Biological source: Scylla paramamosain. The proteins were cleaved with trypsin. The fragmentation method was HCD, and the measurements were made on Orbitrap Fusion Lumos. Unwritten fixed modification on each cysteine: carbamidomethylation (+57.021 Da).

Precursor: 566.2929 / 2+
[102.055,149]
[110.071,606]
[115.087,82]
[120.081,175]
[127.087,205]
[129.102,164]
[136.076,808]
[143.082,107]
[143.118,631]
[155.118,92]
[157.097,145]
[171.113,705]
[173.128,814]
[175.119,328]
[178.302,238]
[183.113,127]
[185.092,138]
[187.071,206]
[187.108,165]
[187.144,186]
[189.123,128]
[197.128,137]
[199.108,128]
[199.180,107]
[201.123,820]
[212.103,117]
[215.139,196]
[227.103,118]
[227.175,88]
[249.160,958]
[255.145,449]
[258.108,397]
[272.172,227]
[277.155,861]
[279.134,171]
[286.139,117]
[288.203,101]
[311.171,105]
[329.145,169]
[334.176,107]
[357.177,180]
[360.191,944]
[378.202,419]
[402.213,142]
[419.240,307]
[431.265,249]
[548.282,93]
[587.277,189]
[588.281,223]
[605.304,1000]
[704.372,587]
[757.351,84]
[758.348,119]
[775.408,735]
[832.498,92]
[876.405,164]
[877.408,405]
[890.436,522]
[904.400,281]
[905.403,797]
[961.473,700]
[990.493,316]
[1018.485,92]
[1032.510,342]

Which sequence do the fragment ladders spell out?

For precursor m/z 566.2929 and charge 2+: neutral mass 1130.571 Da.

Starting from water plus a proton (19.018), the y series reads from the C-terminus:
y1 175.119: +156.101 = R
y2 272.172: +97.053 = P
y3 419.240: +147.068 = F
y4 548.282: +129.042 = E
y5 605.304: +57.022 = G
y6 704.372: +99.068 = V
y7 775.408: +71.036 = A
y8 890.436: +115.028 = D
y9 961.473: +71.037 = A
y10 1032.510: +71.037 = A
How far from the last y ion to MH+? 99.07 = V

b series from the N-terminal end, starting value H+ (1.007):
b2 171.113: +170.106 = maybe A + V, or G + L/I; order not shown
b ion 357.177: +186.064 = maybe W, or A + D, or E + G; order not shown

Match: VAADAVGEFPR, calculated mass 1130.572 Da.

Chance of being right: 0.99
Fragment annotation:
102.055  immonium E
120.081  immonium F
143.118  a2
171.113  b2
175.119  y1
255.145  y2-NH3
258.108  int. AAD
272.172  y2
286.139  int. DAV
329.145  int. AADA
357.177  b4
402.213  y3-NH3
419.240  y3
548.282  y4
588.281  y5-NH3
605.304  y5
704.372  y6
775.408  y7
890.436  y8
961.473  y9
1032.510  y10